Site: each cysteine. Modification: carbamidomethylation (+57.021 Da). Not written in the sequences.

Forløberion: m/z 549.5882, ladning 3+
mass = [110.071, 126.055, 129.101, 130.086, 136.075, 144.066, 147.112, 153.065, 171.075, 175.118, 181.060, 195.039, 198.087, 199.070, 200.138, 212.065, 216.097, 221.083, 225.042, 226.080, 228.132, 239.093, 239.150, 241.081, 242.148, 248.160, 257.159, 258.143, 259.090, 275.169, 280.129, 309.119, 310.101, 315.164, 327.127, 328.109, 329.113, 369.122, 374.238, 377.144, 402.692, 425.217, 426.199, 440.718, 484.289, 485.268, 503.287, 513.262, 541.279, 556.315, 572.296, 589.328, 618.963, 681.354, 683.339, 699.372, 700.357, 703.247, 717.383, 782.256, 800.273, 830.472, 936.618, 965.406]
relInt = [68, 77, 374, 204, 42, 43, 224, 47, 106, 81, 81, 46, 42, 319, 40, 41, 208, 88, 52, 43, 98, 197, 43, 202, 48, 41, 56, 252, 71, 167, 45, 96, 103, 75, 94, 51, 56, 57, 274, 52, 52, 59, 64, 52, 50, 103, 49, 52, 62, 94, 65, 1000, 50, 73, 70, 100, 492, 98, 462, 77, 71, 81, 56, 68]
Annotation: 147.112 y1, 275.169 y2, 374.238 y3, 589.328 y5, 717.383 y6, 830.472 y7, 216.097 b2, 703.247 b6, 129.101 y1-H2O, 130.086 y1-NH3, 257.159 y2-H2O, 258.143 y2-NH3, 484.289 y4-H2O, 485.268 y4-NH3, 572.296 y5-NH3, 699.372 y6-H2O, 700.357 y6-NH3, 198.087 b2-H2O, 199.070 b2-NH3, 327.127 b3-H2O, 328.109 b3-NH3, 800.273 b7-NH3, 200.138 int NL-CO, 228.132 int NL, 241.081 int EE-H2O, 242.148 int LQ, 259.090 int EE, 315.164 int SQV
Potential peptides:
#1 QSEEN[Deamidated]NNLQSQVQK, 45%
#2 QSEENN[Deamidated]NLQSQVQK, 45%
The doubt is over which residue is modified.
Source protein: Retrotransposon-derived protein PEG10 (PEG10, Q86TG7)
Taxon: Homo sapiens
Observed mass: 1645.743 Da

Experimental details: Material from Homo sapiens was analysed. Protease used: trypsin. Fragmented using HCD.